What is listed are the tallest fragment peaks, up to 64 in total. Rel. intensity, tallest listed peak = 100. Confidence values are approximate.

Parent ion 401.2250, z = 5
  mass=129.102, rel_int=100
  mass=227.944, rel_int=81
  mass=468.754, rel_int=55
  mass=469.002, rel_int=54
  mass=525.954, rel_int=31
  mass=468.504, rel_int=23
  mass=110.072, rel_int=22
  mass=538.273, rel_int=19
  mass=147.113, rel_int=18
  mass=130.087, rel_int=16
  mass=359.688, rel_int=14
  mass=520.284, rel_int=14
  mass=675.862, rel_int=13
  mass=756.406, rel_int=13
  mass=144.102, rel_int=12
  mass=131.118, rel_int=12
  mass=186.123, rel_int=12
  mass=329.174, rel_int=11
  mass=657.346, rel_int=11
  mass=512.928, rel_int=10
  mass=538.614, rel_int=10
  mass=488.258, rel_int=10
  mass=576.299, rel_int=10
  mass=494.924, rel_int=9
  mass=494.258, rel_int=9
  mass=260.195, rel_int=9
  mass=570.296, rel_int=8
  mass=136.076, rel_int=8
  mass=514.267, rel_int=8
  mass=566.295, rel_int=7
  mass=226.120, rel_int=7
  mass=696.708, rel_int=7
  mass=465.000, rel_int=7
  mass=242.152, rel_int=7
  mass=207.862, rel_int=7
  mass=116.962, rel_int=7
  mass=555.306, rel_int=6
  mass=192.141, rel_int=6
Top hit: LQGKPQSHELKVHEMLK
Probability correct: 0.99
Mods: none; Calculated mass: 2001.0830 Da; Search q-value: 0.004
Fragment matches:
  147.113 y1
  260.195 y2
  520.284 y4
  657.346 y5
  329.174 y5²⁺
  756.406 y6
  675.862 y11²⁺
  525.954 y13³⁺
  242.152 b2
  129.102 y1-H2O
  130.087 y1-NH3
  555.306 y9-NH3²⁺
  494.258 b9-H2O²⁺
  110.072 immonium H

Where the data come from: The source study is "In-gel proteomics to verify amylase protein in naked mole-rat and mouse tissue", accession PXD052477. Species listed for the study: Mus musculus and Heterocephalus glaber. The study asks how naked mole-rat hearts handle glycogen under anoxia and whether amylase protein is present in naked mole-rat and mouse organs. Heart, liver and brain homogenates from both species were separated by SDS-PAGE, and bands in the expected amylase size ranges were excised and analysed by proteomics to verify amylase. Sample conditions: extract: in-gel tryptic digest. For digestion, trypsin was used. MS/MS on Orbitrap Exploris 480, fragmentation by HCD.